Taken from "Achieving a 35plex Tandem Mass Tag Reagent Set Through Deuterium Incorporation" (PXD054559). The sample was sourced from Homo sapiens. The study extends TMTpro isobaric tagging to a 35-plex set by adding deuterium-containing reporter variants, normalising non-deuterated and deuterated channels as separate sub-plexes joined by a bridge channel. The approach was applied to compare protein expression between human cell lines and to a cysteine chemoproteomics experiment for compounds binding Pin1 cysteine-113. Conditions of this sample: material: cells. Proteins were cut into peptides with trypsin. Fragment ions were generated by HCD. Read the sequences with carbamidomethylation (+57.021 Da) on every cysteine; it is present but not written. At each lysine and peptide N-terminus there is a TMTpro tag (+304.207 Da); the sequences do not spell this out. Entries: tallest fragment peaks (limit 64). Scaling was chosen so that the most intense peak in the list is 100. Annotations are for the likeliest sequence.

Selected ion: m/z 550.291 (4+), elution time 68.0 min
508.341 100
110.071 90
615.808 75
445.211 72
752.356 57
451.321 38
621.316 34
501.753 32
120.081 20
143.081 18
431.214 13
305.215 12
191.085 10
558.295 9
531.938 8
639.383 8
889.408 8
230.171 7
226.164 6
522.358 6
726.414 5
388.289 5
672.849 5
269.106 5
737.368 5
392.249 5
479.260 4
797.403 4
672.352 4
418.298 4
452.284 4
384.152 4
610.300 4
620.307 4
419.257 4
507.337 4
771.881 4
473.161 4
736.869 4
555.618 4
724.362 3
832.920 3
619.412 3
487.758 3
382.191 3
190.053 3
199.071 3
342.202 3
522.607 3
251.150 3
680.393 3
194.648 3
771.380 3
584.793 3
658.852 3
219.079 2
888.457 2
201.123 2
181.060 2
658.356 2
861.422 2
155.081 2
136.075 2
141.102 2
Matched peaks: 451.321 y1+, 226.164 y1++, 508.341 y2+, 639.383 y3+, 726.414 y4+, 419.257 b1+, 621.316 b3+, 752.356 b4+, 889.408 b5+, 445.211 b5++, 501.753 b6++, 558.295 b7++, 615.808 b8++, 672.352 b9++, 736.869 b10++, 771.380 b11-H2O++, 771.881 b11-NH3++, 724.362 a4+, 861.422 a5+, 191.085 SM-CO internal, 219.079 SM internal, 251.150 HL internal, 269.106 MH internal, 342.202 LLD internal, 382.191 MHL internal, 479.260 HLLD internal, 110.071 imm. H, 305.215 whole tag, 672.849 b9++ isotope, 737.368 b10++ isotope
Peptide call: NSDMHLLDLESMGK (99%)
Modified residues: only the fixed ones
Molecular formula: C81[13C]14H158N20[15N]4O30S2
Protein: Rab GTPase-activating protein 1 (RABGAP1, Q9Y3P9)
Location: 359-372
Taxon: Homo sapiens
Observed mass: 2197.135 Da
Order not fixed by the main ion series: S2-D3